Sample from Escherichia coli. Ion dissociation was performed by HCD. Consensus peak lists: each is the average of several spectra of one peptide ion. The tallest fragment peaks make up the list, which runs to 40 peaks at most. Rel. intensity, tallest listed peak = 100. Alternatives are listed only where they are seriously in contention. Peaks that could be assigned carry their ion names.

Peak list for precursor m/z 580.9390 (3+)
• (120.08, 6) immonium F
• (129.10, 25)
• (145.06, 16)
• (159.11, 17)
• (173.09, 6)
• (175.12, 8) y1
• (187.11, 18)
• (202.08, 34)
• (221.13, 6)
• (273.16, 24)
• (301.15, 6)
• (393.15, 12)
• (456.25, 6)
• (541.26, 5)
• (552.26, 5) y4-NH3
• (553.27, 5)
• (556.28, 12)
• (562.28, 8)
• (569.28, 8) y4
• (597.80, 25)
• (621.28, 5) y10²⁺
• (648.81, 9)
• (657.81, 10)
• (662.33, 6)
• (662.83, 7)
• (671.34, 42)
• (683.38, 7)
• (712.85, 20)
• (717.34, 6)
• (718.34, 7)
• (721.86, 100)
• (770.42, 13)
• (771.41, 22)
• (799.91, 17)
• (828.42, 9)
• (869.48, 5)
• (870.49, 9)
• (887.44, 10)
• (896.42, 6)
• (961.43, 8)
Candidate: KSFHMGEAFHQHER, toss-up